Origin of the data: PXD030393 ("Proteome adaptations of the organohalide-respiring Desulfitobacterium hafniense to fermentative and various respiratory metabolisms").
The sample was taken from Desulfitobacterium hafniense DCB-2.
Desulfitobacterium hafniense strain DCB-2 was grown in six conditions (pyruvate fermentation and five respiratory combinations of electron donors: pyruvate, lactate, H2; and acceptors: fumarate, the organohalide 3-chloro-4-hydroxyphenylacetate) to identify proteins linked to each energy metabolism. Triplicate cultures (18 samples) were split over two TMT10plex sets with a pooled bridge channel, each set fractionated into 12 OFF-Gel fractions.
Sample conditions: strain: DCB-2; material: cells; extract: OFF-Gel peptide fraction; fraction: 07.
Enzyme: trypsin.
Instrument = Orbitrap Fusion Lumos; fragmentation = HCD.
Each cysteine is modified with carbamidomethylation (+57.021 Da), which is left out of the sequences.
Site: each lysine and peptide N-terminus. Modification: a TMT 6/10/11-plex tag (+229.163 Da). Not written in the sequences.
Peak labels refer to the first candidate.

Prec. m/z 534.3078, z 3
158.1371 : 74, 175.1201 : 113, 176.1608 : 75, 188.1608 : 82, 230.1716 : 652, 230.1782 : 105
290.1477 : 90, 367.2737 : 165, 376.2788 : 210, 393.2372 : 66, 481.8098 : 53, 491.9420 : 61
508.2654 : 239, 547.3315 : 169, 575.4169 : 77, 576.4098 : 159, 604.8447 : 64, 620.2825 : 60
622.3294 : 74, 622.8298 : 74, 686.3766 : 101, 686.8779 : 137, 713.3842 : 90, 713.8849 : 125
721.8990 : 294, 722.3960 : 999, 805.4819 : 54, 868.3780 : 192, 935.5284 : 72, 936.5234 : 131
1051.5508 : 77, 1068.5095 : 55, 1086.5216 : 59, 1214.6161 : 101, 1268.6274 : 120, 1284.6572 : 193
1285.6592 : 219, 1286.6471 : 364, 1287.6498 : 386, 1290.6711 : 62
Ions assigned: 376.2788 [y1]; 367.2737 [y2(2+)]; 481.8098 [y5(2+)]; 547.3315 [y6(2+)]; 604.8447 [y7(2+)]; 393.2372 [b1]; 508.2654 [b2]; 868.3780 [b6]; 230.1716 [whole tag]
Top hit: YDMGGDKK
Certainty: 99%
Modified residues: only the fixed ones | Calculated monoisotopic mass: 1599.8899 Da | Source protein: IMP dehydrogenase (Dhaf_3214, B8G1I1) | Protein positions: 419-426 | Organism: Desulfitobacterium hafniense | Precursor neutral mass: 1599.902 Da